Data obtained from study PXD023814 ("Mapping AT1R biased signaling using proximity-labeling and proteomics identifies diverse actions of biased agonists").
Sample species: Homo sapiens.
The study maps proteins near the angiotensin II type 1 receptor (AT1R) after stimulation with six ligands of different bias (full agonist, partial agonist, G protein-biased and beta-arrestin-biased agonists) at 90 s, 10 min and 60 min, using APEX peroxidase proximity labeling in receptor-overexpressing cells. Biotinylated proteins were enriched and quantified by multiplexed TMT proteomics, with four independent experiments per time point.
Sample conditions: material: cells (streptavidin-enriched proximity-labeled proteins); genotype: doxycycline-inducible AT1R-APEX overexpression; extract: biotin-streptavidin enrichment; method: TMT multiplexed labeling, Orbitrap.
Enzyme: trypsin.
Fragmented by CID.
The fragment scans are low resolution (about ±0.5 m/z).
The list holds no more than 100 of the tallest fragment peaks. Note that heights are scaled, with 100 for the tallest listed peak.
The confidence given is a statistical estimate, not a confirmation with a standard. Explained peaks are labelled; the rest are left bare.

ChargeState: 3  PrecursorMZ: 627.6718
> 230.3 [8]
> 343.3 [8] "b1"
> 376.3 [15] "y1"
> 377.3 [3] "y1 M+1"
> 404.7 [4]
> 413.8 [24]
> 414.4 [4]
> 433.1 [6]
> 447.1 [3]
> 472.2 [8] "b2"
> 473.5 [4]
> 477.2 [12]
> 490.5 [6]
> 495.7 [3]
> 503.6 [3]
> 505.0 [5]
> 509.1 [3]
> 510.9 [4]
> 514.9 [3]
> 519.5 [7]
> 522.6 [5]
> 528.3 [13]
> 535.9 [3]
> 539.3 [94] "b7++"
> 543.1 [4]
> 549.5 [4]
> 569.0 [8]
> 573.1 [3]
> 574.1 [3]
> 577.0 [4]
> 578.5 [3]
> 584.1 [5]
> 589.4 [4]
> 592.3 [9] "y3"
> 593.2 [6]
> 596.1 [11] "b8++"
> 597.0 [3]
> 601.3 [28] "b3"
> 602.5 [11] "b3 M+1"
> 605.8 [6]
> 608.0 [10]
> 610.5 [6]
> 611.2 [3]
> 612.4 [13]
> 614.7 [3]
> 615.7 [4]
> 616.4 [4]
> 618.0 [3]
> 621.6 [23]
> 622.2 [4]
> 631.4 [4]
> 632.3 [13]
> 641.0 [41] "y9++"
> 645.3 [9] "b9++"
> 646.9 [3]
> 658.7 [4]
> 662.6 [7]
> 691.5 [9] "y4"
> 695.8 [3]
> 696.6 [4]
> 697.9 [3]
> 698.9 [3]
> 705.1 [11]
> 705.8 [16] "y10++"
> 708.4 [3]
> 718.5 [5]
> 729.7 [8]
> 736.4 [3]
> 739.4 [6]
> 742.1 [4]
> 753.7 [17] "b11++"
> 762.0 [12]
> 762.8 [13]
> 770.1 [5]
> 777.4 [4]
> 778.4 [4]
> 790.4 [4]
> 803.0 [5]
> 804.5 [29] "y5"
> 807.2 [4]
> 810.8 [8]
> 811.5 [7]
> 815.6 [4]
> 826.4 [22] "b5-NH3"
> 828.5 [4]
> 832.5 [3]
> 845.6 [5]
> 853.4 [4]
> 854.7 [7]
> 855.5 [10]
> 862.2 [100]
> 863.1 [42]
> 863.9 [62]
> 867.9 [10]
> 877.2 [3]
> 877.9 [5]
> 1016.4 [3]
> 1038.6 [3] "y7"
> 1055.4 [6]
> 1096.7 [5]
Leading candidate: [TMT6plex]-LEEQNPDIVSEK[TMT6plex] with a sodium ion in place of a proton (+21.982 Da); the site is not settled, 0.90
Protein match: Tyrosine-protein kinase JAK1 (JAK1, P23458) | Protein positions: 848-859 | Precursor neutral mass: 1879.994 Da